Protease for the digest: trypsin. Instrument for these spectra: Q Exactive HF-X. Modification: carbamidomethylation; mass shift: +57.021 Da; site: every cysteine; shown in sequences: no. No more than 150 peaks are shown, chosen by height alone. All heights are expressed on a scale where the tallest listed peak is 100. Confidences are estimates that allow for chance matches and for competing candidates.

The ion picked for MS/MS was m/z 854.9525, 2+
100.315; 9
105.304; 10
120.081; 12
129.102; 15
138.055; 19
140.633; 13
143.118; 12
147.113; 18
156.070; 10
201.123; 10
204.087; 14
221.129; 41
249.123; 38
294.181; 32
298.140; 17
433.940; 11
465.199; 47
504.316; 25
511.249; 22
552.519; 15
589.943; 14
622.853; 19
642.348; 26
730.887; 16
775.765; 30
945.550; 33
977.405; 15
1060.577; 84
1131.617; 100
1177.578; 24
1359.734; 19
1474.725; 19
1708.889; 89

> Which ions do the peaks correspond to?
147.113  y1+ +K
294.181  y2+ +F
504.316  y4+ +PL
945.550  y8+
1060.577  y9+ +N(+0.98)
1131.617  y10+ +A
622.853  y11++ +I
1359.734  y12+ +D
730.887  y13++ +T
249.123  b2+ +TF
465.199  b4+ +TD
129.102  y1-H2O+
221.129  a2+
1708.889  parent+
120.081  immonium F

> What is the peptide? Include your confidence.
TFTDIAN(+0.98)GDRIPLFK (0.99)

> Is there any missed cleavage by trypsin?
Uncut after R10; total 1.

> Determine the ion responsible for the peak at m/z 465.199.
That's b4+ at m/z 465.199, in other words the first 4 residues (TFTD), charge 1+.

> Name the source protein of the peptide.
Venom dipeptidyl peptidase 4 (B2D0J4), residues 150 to 164 (not unique: other genes encoding it, 2).